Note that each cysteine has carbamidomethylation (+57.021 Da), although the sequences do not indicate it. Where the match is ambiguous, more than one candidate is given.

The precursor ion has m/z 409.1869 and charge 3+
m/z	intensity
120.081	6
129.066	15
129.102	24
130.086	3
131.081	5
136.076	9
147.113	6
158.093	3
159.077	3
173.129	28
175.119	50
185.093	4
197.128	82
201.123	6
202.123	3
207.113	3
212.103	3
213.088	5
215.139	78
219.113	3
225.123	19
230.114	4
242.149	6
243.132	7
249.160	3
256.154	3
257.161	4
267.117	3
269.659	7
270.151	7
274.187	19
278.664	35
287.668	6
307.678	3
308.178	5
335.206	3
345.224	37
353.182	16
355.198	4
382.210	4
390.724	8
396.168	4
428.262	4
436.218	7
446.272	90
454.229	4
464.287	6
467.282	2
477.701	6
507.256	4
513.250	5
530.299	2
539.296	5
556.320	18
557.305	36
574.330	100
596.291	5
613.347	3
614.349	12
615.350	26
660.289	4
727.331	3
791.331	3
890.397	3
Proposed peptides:
1) ASIYMM(ox)SHNR (confidence 85%)
Formula: C50H80N16O16S2
Calculated mass: 1224.5380 Da
Matched intensity: 12%
Protein: Ig-like domain-containing protein (LOC127359606, A0A8P4FVP1)
Organism: Dicentrarchus labrax
Neutral mass: 1224.539 Da
Order not fixed by the main ion series: A1-S2, S7-N9
Interpreted peaks:
- 175.119: y1+
- 136.076: imm(Y)
- 477.701: y7++
- 513.250: y4+
- 596.291: y5-CH4SO+
- 131.081: a2+
- 396.168: y6++
- 660.289: y5+
- 890.397: y7-CH4SO+
- 159.077: b2+
- 791.331: y6+
- 158.093: y1-NH3+
- 727.331: y6-CH4SO+

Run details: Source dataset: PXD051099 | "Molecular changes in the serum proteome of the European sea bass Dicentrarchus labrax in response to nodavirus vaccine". The biological material was derived from Dicentrarchus labrax. Conditions of this sample: material: blood serum. Enzyme used for proteolysis: trypsin. The measurements were made on Orbitrap Exploris 480.